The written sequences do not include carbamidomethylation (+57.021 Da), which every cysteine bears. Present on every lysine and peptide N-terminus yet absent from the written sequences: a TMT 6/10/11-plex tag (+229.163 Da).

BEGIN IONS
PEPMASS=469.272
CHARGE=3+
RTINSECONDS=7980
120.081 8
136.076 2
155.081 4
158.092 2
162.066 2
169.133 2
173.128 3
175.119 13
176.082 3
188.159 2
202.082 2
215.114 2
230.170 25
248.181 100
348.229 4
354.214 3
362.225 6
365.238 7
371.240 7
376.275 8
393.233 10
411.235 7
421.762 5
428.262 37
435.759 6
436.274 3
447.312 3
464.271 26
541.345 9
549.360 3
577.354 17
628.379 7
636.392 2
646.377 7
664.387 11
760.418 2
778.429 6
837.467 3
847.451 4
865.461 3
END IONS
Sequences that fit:
#1 YALSNSIGPVR: almost certain, 99%
Modified residues: only the fixed ones
Monoisotopic mass: 1404.7928 Da
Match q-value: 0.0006
Source protein: Nidogen-1 (NID1, P14543)
Position in protein: 651-661
Observed mass: 1404.794 Da
Residues whose order the peaks leave open: P9-V10
Annotation: 136.076: immonium Y; 155.081: internal-GP; 158.092: y1-NH3+; 175.119: y1+; 202.082: internal-SN; 230.170: tag ion; 354.214: y3-NH3+; 365.238: a1+; 371.240: y3+; 393.233: b1+; 411.235: y4-NH3+; 428.262: y4+; 436.274: a2+; 464.271: b2+; 541.345: y5+; 549.360: a3+; 577.354: b3+; 628.379: y6+; 636.392: a4+; 646.377: b4-H2O+; 664.387: b4+; 760.418: b5-H2O+; 778.429: b5+; 837.467: a6+; 847.451: b6-H2O+; 865.461: b6+

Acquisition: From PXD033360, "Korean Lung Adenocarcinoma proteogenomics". The sample was prepared from Homo sapiens. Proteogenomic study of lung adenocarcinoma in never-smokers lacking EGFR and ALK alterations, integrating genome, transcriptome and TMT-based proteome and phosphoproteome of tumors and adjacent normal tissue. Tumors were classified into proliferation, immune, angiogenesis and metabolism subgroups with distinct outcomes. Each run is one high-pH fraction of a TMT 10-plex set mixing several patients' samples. Conditions of this sample: material: lung tissue; clinical group: never-smoker lung adenocarcinoma without EGFR or ALK alteration; extract: tryptic peptides, high-pH reversed-phase fraction, global proteome; fraction: 9. Digestion was done with trypsin. Fragment spectra were generated by HCD and measured on Q Exactive.